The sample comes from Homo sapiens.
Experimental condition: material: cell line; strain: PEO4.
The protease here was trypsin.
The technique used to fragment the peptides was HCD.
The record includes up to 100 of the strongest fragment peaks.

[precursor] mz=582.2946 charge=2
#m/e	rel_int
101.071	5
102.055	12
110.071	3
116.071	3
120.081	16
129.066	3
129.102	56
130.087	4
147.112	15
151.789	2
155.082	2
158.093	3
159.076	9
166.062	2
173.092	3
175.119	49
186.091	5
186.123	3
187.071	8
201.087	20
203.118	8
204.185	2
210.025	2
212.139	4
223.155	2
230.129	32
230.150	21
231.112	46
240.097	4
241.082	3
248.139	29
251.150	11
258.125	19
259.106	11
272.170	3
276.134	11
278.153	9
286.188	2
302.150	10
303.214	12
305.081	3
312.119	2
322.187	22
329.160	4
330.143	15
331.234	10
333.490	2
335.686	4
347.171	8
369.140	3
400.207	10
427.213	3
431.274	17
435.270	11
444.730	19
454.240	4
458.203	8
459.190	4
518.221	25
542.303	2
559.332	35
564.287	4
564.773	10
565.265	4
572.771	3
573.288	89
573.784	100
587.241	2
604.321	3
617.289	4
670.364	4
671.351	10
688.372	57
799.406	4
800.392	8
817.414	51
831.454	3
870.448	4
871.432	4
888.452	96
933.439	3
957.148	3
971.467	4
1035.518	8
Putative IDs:
1. QFAEEQQKR	confident
Modified residues: none; Molecular formula: C49H78N16O17; Precursor error: +1.3 ppm; Source protein: Synergin gamma (SYNRG, Q9UMZ2); Protein positions: 118-126; Protein's organism: Homo sapiens; Neutral mass: 1162.575 Da; Order taken from the database: none
Ion assignments:
175.119	y(1)
303.214	y(2)
431.274	y(3)
559.332	y(4)
688.372	y(5)
817.414	y(6)
888.452	y(7)
444.730	y(7)++
1035.518	y(8)
276.134	b(2)
347.171	b(3)
158.093	y(1)-NH3
286.188	y(2)-NH3
542.303	y(4)-NH3
670.364	y(5)-H2O
671.351	y(5)-NH3
335.686	y(5)-H2O++
799.406	y(6)-H2O
800.392	y(6)-NH3
400.207	y(6)-H2O++
870.448	y(7)-H2O
871.432	y(7)-NH3
258.125	b(2)-H2O
259.106	b(2)-NH3
329.160	b(3)-H2O
330.143	b(3)-NH3
458.203	b(4)-H2O
459.190	b(4)-NH3
587.241	b(5)-H2O
101.071	a(1)
248.139	a(2)
573.288	parent-H2O++
573.784	parent-NH3++
173.092	AE-CO internal
201.087	AE internal
102.055	imm(E)
120.081	imm(F)